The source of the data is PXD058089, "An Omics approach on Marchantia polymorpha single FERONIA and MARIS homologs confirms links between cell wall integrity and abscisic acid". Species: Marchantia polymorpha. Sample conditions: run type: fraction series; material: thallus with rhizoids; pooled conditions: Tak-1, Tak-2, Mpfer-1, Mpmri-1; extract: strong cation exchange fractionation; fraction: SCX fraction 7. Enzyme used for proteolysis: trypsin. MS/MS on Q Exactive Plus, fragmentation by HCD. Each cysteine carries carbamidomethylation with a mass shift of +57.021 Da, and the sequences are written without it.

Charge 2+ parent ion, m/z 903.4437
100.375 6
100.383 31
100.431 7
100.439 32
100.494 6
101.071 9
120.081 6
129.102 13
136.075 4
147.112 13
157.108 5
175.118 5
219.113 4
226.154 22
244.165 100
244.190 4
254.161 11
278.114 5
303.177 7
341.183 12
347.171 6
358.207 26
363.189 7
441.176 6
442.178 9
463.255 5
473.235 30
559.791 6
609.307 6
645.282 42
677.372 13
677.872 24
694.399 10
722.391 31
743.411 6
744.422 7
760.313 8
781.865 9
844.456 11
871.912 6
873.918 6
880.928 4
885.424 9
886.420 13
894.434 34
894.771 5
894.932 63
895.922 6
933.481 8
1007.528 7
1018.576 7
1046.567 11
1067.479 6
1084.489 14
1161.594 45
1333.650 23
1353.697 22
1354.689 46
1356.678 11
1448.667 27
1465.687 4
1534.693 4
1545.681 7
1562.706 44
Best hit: RPSGPNLPNLDGDDNPK 99%
Modifications: none
Formula: C75H120N24O28
Error: +1.4 ppm
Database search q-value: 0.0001
Taxon: Marchantia polymorpha
Precursor neutral mass: 1804.873 Da
Order not shown by the fragments: R1-P2, G4-N6, P8-N9, G12-D13
Fragment ions:
100.375 6 unknown
100.383 31 unknown
100.431 7 unknown
100.439 32 unknown
100.494 6 unknown
101.071 9 unknown
120.081 6 unknown
129.102 13 y1-H2O
136.075 4 unknown
147.112 13 y1
157.108 5 unknown
175.118 5 unknown
219.113 4 unknown
226.154 22 y2-H2O
244.165 100 y2
244.190 4 unknown
254.161 11 b2
278.114 5 unknown
303.177 7 unknown
341.183 12 y3-NH3
347.171 6 unknown
358.207 26 y3
363.189 7 unknown
441.176 6 unknown
442.178 9 unknown
463.255 5 unknown
473.235 30 y4
559.791 6 unknown
609.307 6 b6
645.282 42 y6
677.372 13 unknown
677.872 24 unknown
694.399 10 a7
722.391 31 b7
743.411 6 unknown
744.422 7 unknown
760.313 8 y7
781.865 9 b15++
844.456 11 unknown
871.912 6 unknown
873.918 6 unknown
880.928 4 unknown
885.424 9 unknown
886.420 13 unknown
894.434 34 p-H2O++
894.771 5 unknown
894.932 63 p-NH3++
895.922 6 unknown
933.481 8 b9
1007.528 7 unknown
1018.576 7 a10
1046.567 11 b10
1067.479 6 unknown
1084.489 14 y10
1161.594 45 b11
1333.650 23 b13
1353.697 22 unknown
1354.689 46 unknown
1356.678 11 unknown
1448.667 27 b14
1465.687 4 y14
1534.693 4 y15-H2O
1545.681 7 b15-NH3
1562.706 44 b15